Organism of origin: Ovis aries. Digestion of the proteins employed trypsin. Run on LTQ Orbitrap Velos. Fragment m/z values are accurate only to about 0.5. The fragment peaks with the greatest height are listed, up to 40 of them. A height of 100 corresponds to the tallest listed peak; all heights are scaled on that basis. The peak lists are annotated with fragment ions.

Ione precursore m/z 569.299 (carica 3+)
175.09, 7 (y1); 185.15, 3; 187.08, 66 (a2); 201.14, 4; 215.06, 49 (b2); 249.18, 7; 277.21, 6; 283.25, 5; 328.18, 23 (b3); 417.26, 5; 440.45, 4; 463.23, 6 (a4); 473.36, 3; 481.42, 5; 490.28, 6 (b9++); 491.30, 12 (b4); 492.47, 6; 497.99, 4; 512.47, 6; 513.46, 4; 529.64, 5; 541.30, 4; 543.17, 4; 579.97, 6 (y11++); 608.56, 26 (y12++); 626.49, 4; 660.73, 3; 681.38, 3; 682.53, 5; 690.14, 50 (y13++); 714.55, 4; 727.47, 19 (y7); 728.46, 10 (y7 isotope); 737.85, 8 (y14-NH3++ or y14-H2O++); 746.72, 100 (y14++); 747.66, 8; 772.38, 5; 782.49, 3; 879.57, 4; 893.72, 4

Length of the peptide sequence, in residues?
The peptide is 16 residues long.

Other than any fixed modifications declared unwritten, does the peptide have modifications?
The answer is no.

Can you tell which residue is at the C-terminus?
It is arginine (R).

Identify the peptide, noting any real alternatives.
TIIYGTSSRPSGVPDR
Chance of being right: 99%